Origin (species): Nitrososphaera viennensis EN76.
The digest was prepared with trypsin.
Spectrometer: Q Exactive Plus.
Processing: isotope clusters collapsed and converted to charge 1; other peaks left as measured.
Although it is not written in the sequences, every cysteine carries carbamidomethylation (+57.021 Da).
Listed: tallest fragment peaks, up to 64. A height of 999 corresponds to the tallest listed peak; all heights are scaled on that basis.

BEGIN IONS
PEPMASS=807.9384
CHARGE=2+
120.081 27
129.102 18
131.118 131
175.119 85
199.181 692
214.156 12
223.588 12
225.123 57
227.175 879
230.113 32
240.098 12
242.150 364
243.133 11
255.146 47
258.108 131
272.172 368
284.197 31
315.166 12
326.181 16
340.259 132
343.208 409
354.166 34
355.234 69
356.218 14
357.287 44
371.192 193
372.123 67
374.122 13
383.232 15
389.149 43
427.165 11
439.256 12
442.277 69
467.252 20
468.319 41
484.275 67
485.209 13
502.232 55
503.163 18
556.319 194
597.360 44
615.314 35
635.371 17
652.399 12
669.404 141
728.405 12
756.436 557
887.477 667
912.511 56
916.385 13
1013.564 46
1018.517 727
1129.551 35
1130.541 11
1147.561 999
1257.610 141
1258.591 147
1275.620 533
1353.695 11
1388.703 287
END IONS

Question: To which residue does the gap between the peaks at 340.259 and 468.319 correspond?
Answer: Observed difference: 128.060. Matching residue: glutamine (Q). Residue mass: 128.059.

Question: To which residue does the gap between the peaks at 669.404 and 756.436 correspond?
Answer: The gap is 87.032, which matches serine (S), residue mass 87.032.

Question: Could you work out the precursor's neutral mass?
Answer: Computed: 1613.862 Da. Method: (m/z − 1.00728) × 2.

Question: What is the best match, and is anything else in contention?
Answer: {"LLLQEMMSLNVAPR": "99%"}

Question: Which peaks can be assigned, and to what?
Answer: y1 175.119, a2 199.181, internal LQ-CO 214.156, b2 227.175, internal QE-CO 230.113, internal QE-H2O 240.098, internal LQ 242.150, y2-NH3 255.146, internal QE 258.108, y2 272.172, internal SLN 315.166, y3-NH3 326.181, b3 340.259, y3 343.208, internal LLQ 355.234, internal LQE 371.192, internal QEM 389.149, y4 442.277, b4 468.319, internal LLQE 484.275, internal LQEM 502.232, y5 556.319, b5 597.360, y6 669.404, b6 728.405, y7 756.436, y8 887.477, y9 1018.517, y10-H2O 1129.551, y10-NH3 1130.541, y10 1147.561, y11-H2O 1257.610, y11-NH3 1258.591, y11 1275.620, y12 1388.703

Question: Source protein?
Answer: DNA-directed RNA polymerase subunit beta (rpoB, A0A060HG39), residues 1065 to 1078.